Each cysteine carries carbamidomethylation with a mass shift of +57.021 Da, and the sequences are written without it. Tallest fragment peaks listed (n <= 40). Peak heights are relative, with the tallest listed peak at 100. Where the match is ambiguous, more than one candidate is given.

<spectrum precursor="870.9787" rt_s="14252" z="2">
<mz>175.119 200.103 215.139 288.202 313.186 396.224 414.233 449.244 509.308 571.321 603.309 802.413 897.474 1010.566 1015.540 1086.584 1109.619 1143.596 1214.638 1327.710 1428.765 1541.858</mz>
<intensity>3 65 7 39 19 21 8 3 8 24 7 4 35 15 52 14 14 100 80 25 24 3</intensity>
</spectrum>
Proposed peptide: AQLTLAGAGELLAEDLR
Confidence in the match: 0.99
Alternatives: n/a
Molecular formula: C75H129N21O26 | Share of listed intensity explained: 83% | Bond coverage: 10 of 16 | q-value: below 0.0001 | Observed mass: 1739.943 Da | Order not shown by the fragments: A1-Q2, G9-L12, A13-D15
Labelled peaks: 175.119 y1 +R, 288.202 y2 +L, 603.309 y5 +AED, 1015.540 y9, 1086.584 y10 +A, 1143.596 y11 +G, 1214.638 y12 +A, 1327.710 y13 +L, 1428.765 y14 +T, 1541.858 y15 +L, 200.103 b2 +AQ, 313.186 b3 +L, 414.233 b4 +T, 396.224 b4-H2O, 509.308 b5-H2O, 215.139 internal LT

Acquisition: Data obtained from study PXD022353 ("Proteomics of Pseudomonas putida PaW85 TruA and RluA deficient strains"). Sample species: Pseudomonas putida KT2440. Recorded for this sample: strain: PaW85 (KT2440 isogenic); material: whole cells; genotype: wild type; medium: M9 glucose + casamino acids; time: mid-log phase. Protease: trypsin. Acquired on LTQ Orbitrap XL.